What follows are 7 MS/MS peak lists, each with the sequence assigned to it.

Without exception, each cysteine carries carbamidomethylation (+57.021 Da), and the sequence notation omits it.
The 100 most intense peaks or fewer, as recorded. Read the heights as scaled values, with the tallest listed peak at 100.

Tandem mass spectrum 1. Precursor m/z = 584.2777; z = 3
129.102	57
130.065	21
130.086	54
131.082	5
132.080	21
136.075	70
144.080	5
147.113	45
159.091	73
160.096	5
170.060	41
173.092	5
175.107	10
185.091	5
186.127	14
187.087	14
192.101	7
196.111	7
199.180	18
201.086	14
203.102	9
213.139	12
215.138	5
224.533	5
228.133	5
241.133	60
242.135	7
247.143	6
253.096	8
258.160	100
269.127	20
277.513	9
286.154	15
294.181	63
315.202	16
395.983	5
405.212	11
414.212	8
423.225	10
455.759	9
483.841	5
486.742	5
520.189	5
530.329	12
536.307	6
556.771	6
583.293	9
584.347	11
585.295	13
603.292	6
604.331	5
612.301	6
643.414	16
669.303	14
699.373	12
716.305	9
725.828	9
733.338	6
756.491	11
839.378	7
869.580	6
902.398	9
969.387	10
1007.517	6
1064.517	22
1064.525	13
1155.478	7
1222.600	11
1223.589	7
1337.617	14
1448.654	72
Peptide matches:
1. WVQDGTGGNHYIEFK (near certain, 99%)
Elemental formula: C80H111N21O24; Precursor mass error: +0.1 ppm; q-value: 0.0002; Species: Flavobacterium johnsoniae
Annotation:
129.102,y1-H2O
130.086,y1-NH3
136.075,immonium Y
147.113,y1
159.091,immonium W
160.096,immonium W isotope
228.133,internal VQ
258.160,a2
286.154,b2
294.181,y2
405.212,y3-H2O
414.212,b3
423.225,y3
536.307,y4
603.292,y11-NH3++
669.303,y12++
699.373,y5
733.338,y13++
1064.517,y9
1222.600,y11
1337.617,y12
1448.654,y13-NH3

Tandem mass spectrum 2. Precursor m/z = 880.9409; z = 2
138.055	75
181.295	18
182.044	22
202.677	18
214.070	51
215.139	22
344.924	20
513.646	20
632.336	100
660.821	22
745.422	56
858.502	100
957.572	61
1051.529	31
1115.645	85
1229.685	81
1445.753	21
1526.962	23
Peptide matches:
1. GSGNSENGTVLLGTGLER (very likely, 90%)
Elemental formula: C71H121N23O29; Precursor mass error: -1.6 ppm; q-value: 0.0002; Species: Flavobacterium johnsoniae
Annotation:
632.336,y6
745.422,y7
858.502,y8
957.572,y9
1115.645,y11
1229.685,y12
1445.753,y14

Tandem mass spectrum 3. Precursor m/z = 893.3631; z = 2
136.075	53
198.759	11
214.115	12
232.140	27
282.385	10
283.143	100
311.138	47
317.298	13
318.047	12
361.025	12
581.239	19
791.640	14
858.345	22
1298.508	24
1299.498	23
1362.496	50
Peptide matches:
1. FYLGGDGM(ox)ANYSM(ox)DGR (very likely, 90%)
Elemental formula: C75H108N20O27S2; Precursor mass error: -1.0 ppm; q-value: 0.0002; Species: Flavobacterium johnsoniae
Annotation:
136.075,immonium Y
232.140,y2
283.143,a2
311.138,b2
581.239,y5
858.345,y7
1298.508,y13-CH4SO
1362.496,y13

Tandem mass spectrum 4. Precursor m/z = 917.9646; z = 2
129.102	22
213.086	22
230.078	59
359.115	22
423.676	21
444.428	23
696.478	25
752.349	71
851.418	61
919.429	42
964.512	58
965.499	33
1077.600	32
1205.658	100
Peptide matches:
1. DNETGIQIIVNSFDAAK (very likely, 90%)
Elemental formula: C79H127N21O29; Precursor mass error: +2.1 ppm; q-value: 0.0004; Species: Flavobacterium johnsoniae
Annotation:
129.102,y1-H2O
230.078,b2
359.115,b3
752.349,y7
851.418,y8
964.512,y9
1077.600,y10
1205.658,y11

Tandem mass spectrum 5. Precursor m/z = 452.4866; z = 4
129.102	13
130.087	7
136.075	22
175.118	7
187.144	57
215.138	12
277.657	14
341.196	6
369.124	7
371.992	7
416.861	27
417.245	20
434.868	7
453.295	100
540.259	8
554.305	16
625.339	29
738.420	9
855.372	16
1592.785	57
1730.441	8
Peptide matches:
1. TLGNRPDWELAHIER (very likely, 90%)
Elemental formula: C79H123N25O24; Precursor mass error: +0.0 ppm; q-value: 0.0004; Species: Flavobacterium johnsoniae
Annotation:
175.118,y1
187.144,a2
215.138,b2
277.657,y4++
417.245,y3
554.305,y4
625.339,y5
738.420,y6
1592.785,y13

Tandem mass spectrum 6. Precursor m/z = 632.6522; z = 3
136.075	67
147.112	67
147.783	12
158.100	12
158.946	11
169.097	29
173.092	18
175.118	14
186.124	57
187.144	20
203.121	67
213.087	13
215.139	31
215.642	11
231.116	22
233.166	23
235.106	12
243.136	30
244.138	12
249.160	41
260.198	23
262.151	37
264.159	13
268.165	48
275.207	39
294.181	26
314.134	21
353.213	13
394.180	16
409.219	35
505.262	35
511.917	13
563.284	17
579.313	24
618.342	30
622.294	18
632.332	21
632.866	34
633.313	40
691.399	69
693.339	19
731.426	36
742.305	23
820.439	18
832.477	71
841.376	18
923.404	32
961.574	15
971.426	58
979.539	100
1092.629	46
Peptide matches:
1. MVYIDPATGQETGSSVIK (very likely, 90%)
Elemental formula: C82H134N20O29S; Precursor mass error: +0.1 ppm; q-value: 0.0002
Annotation:
136.075,immonium Y
147.112,y1
203.121,a2
215.139,y4-NH3++
215.642,y4-NH3++ isotope
231.116,b2
260.198,y2
394.180,b3
622.294,b5
691.399,y7
820.439,y8

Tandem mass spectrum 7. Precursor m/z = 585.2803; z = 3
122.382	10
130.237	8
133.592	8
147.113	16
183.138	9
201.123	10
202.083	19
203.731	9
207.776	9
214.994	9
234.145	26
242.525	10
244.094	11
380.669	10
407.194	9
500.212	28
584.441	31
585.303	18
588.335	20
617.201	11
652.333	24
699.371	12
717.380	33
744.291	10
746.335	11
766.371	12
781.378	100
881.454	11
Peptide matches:
1. SNNTTIDQVESM(ox)ALSK (very likely, 90%)
Elemental formula: C70H120N20O30S; Precursor mass error: -0.5 ppm; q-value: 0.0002; Species: Flavobacterium johnsoniae
Annotation:
147.113,y1
201.123,y4-NH3++
202.083,b2
234.145,y2
244.094,internal DQ
500.212,b5-H2O
588.335,y6-CH4SO
652.333,y6
717.380,y7-CH4SO
746.335,b7
781.378,y7

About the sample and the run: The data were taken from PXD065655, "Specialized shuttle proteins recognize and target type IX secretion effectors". Species sampled: Flavobacterium johnsoniae. The study asks which PorP/SprF-like shuttle proteins recognize Type B C-terminal domains (CTDs) of type IX secretion substrates in Flavobacterium johnsoniae. Strains producing sfGFP fused to various CTDs, or periplasmic sfGFP as a control, were cross-linked and anti-GFP pull-downs were analysed by label-free quantitative proteomics, with three biological replicates each injected three times. Cells cross-linked with DSSO, lysed in DDM, anti-GFP agarose pull-down, short SDS-PAGE stacking, in-gel trypsin digest; nanoLC C18 50 cm, Q Exactive Plus, data-dependent top-10 HCD, label-free quantification. The protein sample was treated with trypsin for digestion. Source instrument: Q Exactive Plus. Note that fragments of known charge are reported as if singly charged.